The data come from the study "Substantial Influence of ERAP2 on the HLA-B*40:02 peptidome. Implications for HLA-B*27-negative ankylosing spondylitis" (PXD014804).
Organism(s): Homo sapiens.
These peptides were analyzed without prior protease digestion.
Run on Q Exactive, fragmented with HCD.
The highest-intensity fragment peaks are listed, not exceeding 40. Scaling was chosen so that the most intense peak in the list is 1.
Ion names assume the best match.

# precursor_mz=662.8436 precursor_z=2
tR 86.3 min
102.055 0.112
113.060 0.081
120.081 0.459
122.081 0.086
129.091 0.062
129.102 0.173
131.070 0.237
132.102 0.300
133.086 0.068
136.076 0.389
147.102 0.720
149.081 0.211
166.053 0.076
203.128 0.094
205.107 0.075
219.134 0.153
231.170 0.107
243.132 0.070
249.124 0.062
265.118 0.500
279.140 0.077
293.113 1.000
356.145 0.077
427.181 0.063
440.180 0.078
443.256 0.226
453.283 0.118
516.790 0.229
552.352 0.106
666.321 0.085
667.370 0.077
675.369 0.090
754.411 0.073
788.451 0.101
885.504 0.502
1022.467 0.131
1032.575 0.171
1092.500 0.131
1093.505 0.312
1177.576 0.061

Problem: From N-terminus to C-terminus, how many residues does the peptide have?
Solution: 11 amino acid residues.

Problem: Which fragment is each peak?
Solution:
* 102.055 = imm E
* 120.081 = imm F
* 132.102 = y1
* 136.076 = imm Y
* 219.134 = y2
* 265.118 = a2
* 293.113 = b2
* 440.180 = b3
* 443.256 = y8++
* 453.283 = internal PLNK
* 516.790 = y9++
* 552.352 = internal PLNKV
* 675.369 = y6
* 788.451 = y7
* 885.504 = y8
* 1032.575 = y9

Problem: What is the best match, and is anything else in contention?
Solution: YEFPLNKVDSL
P(correct): 0.99

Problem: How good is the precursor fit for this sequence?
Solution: The computed m/z is 662.8428; the error is therefore +1.2 ppm.

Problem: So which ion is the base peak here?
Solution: The identity of the m/z 293.113 peak is b2: the first 2 residues (YE), charge 1+.

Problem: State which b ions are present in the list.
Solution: b2 and b3.